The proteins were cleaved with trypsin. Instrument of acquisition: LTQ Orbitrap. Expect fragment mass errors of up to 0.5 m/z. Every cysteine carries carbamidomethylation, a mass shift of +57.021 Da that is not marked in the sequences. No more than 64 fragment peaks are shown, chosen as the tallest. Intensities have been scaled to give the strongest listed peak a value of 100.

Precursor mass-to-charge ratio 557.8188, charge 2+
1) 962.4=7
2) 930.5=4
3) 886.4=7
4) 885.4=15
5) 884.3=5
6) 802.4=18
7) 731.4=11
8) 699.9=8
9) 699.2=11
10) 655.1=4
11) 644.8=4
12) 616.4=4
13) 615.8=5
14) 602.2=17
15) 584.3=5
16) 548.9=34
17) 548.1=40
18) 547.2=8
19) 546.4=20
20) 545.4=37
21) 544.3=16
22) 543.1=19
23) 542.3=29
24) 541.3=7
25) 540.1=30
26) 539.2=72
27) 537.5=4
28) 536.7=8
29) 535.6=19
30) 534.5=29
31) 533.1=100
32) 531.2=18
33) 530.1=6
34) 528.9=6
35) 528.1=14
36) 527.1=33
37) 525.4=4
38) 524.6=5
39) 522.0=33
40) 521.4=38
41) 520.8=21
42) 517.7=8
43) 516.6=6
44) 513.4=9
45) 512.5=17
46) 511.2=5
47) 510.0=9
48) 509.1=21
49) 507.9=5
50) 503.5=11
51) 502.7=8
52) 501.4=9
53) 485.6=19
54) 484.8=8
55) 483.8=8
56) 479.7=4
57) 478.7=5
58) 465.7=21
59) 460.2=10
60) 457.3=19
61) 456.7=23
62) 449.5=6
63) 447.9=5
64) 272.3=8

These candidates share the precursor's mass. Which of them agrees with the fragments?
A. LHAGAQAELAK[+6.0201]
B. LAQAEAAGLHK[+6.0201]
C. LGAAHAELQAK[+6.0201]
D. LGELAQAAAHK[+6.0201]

The answer is B. The number of matched b and y ions is 3 for A, 12 for B, 5 for C and 3 for D.

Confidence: firm, 99%
Interpreted peaks: y9^2 465.7, y5 531.2, y8 802.4, y6 602.2, y7 731.4, y4 460.2, y10^2 501.4, b10 962.4, y9 930.5, b7 655.1